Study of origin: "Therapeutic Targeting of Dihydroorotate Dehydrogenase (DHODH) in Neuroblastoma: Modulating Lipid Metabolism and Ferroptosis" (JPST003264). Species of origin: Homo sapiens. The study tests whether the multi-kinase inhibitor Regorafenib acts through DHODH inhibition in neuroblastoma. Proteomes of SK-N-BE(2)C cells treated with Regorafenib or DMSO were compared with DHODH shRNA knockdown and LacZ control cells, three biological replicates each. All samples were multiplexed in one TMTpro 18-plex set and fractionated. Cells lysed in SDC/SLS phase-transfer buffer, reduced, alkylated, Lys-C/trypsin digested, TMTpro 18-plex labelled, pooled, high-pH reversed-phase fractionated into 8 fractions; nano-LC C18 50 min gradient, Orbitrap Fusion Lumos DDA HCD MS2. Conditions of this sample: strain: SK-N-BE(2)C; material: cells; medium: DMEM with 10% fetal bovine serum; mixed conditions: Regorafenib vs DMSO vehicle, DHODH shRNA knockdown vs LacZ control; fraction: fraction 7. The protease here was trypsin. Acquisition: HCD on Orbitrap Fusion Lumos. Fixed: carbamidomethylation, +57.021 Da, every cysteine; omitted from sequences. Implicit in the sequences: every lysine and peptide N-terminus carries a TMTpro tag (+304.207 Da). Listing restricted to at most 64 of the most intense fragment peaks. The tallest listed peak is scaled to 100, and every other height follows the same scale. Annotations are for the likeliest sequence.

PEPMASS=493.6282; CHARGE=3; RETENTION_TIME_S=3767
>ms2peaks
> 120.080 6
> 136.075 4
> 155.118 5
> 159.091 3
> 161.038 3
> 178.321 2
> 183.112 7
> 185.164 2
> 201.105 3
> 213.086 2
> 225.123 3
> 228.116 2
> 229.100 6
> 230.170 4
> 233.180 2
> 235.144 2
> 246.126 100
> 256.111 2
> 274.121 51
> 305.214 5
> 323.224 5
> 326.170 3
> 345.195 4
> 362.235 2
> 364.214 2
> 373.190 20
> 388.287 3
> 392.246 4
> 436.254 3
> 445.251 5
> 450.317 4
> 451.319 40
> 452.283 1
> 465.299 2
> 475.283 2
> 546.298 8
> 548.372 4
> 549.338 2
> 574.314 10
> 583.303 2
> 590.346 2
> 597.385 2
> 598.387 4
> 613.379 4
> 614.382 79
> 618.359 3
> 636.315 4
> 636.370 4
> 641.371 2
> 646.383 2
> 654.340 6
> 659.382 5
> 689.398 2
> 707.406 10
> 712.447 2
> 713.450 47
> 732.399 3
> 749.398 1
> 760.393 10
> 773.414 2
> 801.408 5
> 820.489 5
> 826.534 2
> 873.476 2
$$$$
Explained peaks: 445.25 [y4], 546.30 [y5 +T], 659.38 [y6 +L], 436.25 [b1 +M], 549.34 [b2 +L], 636.37 [b3 +S], 707.41 [b4 +A], 820.49 [b5 +L], 641.37 [y6-18], 618.36 [b3-18], 689.40 [b4-18], 305.21 [whole tag]
Rank 1: MLSALLTGVNR
Probability correct: 90%
Could also be: none found
Mods: only the fixed ones
Elemental formula: C58[13C]7H116N16[15N]2O18S
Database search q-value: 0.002
Source protein: CCAAT/enhancer-binding protein zeta (CEBPZ, Q03701)
Precursor neutral mass: 1477.863 Da
Order taken from the database: G8-R11